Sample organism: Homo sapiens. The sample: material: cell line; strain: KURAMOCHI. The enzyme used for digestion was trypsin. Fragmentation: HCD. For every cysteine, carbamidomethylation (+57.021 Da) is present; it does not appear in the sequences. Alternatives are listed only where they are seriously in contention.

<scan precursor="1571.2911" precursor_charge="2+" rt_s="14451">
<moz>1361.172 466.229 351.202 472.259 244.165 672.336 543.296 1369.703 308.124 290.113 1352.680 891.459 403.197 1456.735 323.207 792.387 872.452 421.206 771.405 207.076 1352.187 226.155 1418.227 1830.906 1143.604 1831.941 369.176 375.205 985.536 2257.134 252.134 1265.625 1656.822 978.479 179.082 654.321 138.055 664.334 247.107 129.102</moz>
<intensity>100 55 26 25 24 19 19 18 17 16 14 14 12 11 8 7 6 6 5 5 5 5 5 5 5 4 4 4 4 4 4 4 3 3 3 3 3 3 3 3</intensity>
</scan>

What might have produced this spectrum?
(+43.01)-YTLPPGVDPTQVSSSLSPEGTLTVEAPMPK
How sure: 0.99
Runners-up: none found

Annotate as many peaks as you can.
244.165: y2+ | 375.205: y3+ | 472.259: y4+ | 543.296: y5+ | 872.452: y8+ | 985.536: y9+ | 1143.604: y11+ | 1369.703: y13+ | 1456.735: y14+ | 1830.906: y18+ | 1361.172: y27++ | 207.076: b1+ | 308.124: b2+ | 421.206: b3+ | 672.336: b6+ | 771.405: b7+ | 129.102: y1-H2O+ | 226.155: y2-H2O+ | 1352.680: y13-NH3+ | 1352.187: y27-H2O++ | 290.113: b2-H2O+ | 403.197: b3-H2O+ | 654.321: b6-H2O+ | 179.082: a1+ | 252.134: internal-PPG | 351.202: internal-PPGV | 369.176: internal-PGVD | 466.229: internal-PPGVD

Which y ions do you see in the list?
y2, y3, y4, y5, y8, y9, y11, y13, y14, y18 and y27.

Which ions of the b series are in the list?
b1, b2, b3, b6 and b7.

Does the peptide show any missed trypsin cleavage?
No site was missed.